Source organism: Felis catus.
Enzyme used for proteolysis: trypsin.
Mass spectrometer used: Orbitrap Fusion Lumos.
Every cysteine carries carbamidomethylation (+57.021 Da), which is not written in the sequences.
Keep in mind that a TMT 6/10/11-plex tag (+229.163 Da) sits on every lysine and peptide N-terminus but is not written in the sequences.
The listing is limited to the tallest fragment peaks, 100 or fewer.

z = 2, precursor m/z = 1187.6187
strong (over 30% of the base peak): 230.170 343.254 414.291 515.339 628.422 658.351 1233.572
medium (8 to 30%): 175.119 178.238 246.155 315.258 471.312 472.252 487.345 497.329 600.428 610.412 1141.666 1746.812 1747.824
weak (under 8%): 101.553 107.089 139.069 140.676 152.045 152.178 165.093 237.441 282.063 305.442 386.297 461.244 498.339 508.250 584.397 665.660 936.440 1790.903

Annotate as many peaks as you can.
175.119 is y1+ +R, 246.155 is y2+ +A, 472.252 is y4+ +PE, 658.351 is y6+ +VS, 936.440 is y8+ +YD, 1233.572 is y11+ +PAE, 1746.812 is y16+, 343.254 is b1+ +L, 414.291 is b2+ +A, 515.339 is b3+ +T, 628.422 is b4+ +L, 1141.666 is b9+, 497.329 is b3-H2O+, 610.412 is b4-H2O+, 315.258 is a1+, 386.297 is a2+, 487.345 is a3+, 600.428 is a4+, 230.170 is whole tag, 1747.824 is y16+ iso1

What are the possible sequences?
LATLPSTLDPAEYDVSPEAR
Estimated confidence: secure
Not ruled out: none

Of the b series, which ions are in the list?
b1, b2, b3, b4 and b9.

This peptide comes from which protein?
NADH dehydrogenase [ubiquinone] 1 beta subcomplex subunit 4 (NDUFB4, A0ABI7YHT9), residues 11 to 30.

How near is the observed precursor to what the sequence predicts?
The mass error is -1.6 ppm, as the calculated m/z is 1187.6206.